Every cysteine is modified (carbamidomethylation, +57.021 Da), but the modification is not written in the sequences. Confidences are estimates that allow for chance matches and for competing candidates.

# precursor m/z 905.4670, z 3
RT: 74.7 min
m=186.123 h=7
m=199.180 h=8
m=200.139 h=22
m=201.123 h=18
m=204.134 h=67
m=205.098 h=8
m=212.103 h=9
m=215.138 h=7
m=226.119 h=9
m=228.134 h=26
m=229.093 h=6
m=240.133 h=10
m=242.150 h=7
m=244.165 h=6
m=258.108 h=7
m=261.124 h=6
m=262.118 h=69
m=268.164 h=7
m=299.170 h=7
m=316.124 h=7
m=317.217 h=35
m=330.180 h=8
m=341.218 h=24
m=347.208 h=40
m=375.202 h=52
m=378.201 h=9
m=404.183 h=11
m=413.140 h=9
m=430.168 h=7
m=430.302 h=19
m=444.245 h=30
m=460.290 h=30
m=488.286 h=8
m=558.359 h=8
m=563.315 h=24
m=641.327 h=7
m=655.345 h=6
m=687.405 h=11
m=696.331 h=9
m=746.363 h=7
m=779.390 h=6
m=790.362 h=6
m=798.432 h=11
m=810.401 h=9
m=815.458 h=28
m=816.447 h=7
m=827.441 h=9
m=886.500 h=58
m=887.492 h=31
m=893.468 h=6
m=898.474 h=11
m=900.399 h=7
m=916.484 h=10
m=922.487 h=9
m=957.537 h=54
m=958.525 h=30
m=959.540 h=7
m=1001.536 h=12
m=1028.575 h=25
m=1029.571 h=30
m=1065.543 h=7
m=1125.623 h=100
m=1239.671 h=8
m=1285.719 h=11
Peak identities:
186.12 y2-H2O
204.13 y2
205.10 b2
212.10 int. NP
228.13 int. GGL
229.09 int. NN
240.13 int. PAA
242.15 int. QL
258.11 int. QE
262.12 b3
299.17 int. IGQ
316.12 int. SGGN
317.22 y3
341.22 int. GGLI
347.21 a4
375.20 b4
430.30 y4
460.29 a5
488.29 b5
558.36 y5
563.32 y11²⁺
655.35 b7-H2O
687.41 y6
798.43 y7-NH3
815.46 y7
827.44 b9-H2O
886.50 y8
898.47 b10-H2O
916.48 b10
957.54 y9
1028.58 y10
1029.57 b11
1125.62 y11
1239.67 y12
Suggested sequence: FGGLIGQATALMSGGNNPAAAQEQLLGK (prob. 99%)
Chemical formula: C117H192N34O38S; Monoisotopic mass: 2713.3857 Da; Precursor mass error: -2.4 ppm; Cleavages seen: 17 of 27; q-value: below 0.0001; Order taken from the database: F1-G2, G6-A10, M12-N16, G27-K28

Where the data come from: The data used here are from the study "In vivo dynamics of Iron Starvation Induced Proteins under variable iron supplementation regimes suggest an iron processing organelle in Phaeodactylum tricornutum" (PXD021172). Organism of origin: Phaeodactylum tricornutum. The sample: material: cells. Proteolysis: trypsin. What were the spectra measured on? Q Exactive Plus.